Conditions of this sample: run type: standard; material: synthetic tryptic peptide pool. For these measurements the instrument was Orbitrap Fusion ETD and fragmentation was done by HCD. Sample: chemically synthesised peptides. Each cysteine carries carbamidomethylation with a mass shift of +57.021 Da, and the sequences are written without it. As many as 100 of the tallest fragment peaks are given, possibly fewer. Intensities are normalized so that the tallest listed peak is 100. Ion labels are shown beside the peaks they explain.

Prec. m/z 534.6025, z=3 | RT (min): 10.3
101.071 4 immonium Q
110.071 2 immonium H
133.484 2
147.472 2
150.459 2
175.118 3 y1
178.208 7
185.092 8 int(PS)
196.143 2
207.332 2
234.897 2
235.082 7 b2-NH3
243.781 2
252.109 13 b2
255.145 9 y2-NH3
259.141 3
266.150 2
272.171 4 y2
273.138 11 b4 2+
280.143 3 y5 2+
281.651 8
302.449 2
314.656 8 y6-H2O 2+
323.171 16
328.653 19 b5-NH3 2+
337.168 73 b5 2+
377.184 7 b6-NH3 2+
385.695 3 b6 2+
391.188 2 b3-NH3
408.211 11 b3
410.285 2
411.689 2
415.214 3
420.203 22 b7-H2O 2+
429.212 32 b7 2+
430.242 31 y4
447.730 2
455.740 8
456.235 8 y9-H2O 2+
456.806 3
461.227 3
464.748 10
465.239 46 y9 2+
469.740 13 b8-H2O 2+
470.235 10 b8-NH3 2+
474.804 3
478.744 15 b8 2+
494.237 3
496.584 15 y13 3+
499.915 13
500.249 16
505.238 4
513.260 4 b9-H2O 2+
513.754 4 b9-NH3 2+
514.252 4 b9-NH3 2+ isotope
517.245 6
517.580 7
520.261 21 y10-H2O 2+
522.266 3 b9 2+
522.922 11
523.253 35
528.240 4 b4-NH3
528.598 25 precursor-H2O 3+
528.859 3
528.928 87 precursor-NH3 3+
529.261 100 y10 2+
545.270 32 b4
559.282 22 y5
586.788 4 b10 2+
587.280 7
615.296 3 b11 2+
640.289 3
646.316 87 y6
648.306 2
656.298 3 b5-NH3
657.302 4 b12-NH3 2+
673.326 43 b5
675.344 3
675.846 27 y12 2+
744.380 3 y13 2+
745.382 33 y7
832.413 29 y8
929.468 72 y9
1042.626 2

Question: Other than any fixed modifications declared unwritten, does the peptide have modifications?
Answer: No, none.

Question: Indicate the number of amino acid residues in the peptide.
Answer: Its length is 14 residues.

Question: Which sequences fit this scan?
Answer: NHRHQPSVSEGTPR (confidence 99%)